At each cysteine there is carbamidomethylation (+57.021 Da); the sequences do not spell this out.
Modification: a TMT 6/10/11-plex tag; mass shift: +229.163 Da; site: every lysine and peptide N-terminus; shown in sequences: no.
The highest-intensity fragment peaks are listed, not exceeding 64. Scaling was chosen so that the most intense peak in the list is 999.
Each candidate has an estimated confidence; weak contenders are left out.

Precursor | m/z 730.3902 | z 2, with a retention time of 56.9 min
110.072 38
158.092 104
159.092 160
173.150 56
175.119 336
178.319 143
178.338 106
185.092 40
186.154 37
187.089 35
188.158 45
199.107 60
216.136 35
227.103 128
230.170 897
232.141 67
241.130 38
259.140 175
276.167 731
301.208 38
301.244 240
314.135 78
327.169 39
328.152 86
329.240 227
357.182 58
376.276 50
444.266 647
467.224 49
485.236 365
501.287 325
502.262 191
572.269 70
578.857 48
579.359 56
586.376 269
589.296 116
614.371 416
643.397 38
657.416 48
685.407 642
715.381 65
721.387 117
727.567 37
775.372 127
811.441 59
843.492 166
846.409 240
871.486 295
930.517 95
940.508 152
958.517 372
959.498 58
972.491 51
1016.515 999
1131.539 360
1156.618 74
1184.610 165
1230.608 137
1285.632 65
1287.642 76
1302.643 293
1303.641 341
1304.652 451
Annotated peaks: 175.119 [y1 +R]; 276.167 [y2 +T]; 502.262 [y4 +PE]; 589.296 [y5 +S]; 775.372 [y6 +W]; 846.409 [y7 +A]; 959.498 [y8 +I]; 1016.515 [y9 +G]; 1131.539 [y10 +D]; 329.240 [b1 +V]; 444.266 [b2 +D]; 501.287 [b3 +G]; 614.371 [b4 +I]; 685.407 [b5 +A]; 871.486 [b6 +W]; 958.517 [b7 +S]; 1184.610 [b9 +PE]; 158.092 [y1-NH3]; 259.140 [y2-NH3]; 485.236 [y4-NH3]; 572.269 [y5-NH3]; 940.508 [b7-H2O]; 301.244 [a1]; 586.376 [a4]; 657.416 [a5]; 843.492 [a6]; 1156.618 [a9]; 721.387 [precursor-H2O^2+]; 185.092 [internal-SP]; 199.107 [internal-PE-CO]; 227.103 [internal-PE]; 314.135 [internal-SPE]; 328.152 [internal-PET]; 159.092 [imm. W]; 230.170 [intact tag]
Best hit: VDGIAWSPETR (confidence 0.99)
Mods: only the fixed ones
Molecular formula: C62[13C]4H103N16[15N]O20
Monoisotopic mass: 1458.7670 Da
Explained intensity: 78%
Backbone bonds with an ion: 9 of 10
Precursor neutral mass: 1458.766 Da
Order not shown by the fragments: P8-E9

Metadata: The sample analysed here came from Homo sapiens. The sample: material: cultured cells. The enzyme used for digestion was trypsin. Spectra were recorded on Orbitrap Fusion Lumos using HCD fragmentation.